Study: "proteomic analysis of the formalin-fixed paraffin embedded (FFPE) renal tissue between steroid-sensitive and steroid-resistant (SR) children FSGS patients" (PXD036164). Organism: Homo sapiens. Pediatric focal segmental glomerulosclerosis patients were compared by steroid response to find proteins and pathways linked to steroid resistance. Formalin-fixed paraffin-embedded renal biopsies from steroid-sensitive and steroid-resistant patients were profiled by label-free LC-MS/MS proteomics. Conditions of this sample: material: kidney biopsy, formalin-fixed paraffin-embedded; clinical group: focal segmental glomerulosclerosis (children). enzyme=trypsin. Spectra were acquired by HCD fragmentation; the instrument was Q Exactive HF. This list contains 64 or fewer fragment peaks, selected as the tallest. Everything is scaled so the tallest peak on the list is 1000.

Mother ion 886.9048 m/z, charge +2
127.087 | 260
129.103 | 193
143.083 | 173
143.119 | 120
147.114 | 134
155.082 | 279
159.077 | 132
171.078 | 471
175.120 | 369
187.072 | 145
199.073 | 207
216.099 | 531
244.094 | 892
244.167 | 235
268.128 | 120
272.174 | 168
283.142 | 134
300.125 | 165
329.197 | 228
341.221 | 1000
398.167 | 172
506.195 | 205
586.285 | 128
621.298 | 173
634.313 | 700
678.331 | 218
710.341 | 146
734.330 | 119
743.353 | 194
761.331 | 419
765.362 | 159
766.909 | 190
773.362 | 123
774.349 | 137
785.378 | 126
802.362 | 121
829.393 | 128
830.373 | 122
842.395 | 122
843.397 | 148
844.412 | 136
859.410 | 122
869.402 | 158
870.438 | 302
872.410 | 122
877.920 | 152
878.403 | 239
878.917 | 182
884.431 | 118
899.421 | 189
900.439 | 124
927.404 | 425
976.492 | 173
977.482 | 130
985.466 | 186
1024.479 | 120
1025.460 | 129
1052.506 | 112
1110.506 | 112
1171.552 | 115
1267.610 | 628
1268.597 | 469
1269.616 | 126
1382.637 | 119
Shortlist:
#1 (+57.02)-GEFDPGQDTYQHPPK 0.50
#2 GE(+57.02)FDPGQDTYQHPPK 0.20
#3 something unlisted 0.30
Neutral mass: 1771.795 Da
Fragment ions for the leading candidate: {"y1": 147.114, "y2": 244.167, "y3": 341.221, "y7": 870.438, "y8": 985.466, "y11": 1267.610, "y11^2+": 634.313, "y12": 1382.637, "y13^2+": 765.362, "b2": 244.094, "b4": 506.195, "y1-H2O": 129.103, "a2": 216.099, "parent-NH3^2+": 878.403, "int. PGQ": 283.142, "int. DPGQ": 398.167}